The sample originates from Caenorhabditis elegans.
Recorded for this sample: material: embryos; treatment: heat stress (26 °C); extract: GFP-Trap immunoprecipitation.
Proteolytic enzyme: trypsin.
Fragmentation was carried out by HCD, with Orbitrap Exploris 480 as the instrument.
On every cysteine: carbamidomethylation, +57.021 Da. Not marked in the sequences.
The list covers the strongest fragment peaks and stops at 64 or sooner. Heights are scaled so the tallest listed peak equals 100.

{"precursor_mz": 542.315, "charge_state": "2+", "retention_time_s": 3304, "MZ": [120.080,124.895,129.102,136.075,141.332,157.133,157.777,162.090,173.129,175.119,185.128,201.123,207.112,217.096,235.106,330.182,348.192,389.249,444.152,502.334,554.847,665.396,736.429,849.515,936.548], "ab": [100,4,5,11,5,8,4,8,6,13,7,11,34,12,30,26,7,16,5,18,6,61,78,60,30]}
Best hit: FSLAYLTLR
Estimated confidence: confident
Modifications: none | Monoisotopic mass: 1082.6124 Da | Cleavages seen: 7 of 8 | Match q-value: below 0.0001 | From protein: Exosome complex component 10 homolog (crn-3, G5EBX6) | Species: Caenorhabditis elegans | Residues the ladder does not order: T7-L8
Annotated peaks:
  120.080 Imm-F
  736.429 y6
  665.396 y5
  849.515 y7
  207.112 a2
  936.548 y8
  235.106 b2
  330.182 b3-H2O
  502.334 y4
  389.249 y3
  175.119 y1
  217.096 b2-H2O
  201.123 internal-SL
  136.075 Imm-Y
  157.133 internal-LA-CO
  348.192 b3
  185.128 internal-LA
  173.129 internal-SL-CO